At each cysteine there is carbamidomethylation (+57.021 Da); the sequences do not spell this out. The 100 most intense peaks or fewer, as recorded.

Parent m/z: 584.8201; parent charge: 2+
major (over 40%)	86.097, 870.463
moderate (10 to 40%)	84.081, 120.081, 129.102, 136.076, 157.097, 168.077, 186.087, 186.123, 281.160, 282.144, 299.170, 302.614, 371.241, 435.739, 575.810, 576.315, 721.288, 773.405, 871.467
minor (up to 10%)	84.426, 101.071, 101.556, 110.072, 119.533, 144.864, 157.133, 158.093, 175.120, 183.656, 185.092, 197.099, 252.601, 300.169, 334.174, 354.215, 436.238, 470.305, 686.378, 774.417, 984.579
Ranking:
- QGLPSSEVPVR | 99%
Elemental formula: C50H85N15O17
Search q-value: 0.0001
Protein: Plasma membrane ATPase (ASPBRDRAFT_131155, A0A1L9UCL1)
Location: 108-118
Residues the ladder does not order: Q1-G2, S6-E7, P9-V10
Assigned peaks:
175.120 → y1+
371.241 → y3+
470.305 → y4+
686.378 → y6+
773.405 → y7+
870.463 → y8+
435.739 → y8++
186.087 → b2+
299.170 → b3+
354.215 → y3-NH3+
168.077 → b2-H2O+
281.160 → b3-H2O+
282.144 → b3-NH3+
101.071 → a1+
158.093 → a2+
575.810 → precursor-H2O++
157.097 → internal PS-CO
185.092 → internal PS
86.097 → immonium L/I
436.238 → y8++ 13C
576.315 → precursor-H2O++ 13C
871.467 → y8+ 13C

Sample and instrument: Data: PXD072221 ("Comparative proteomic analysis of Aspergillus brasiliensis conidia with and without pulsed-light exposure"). The sample analysed here came from Aspergillus brasiliensis CBS 101740. Conditions of this sample: strain: CBS 101740; material: conidia; treatment: pulsed light; dose: 1.24 J/cm2. The enzyme used for digestion was trypsin. The instrument was Q Exactive HF.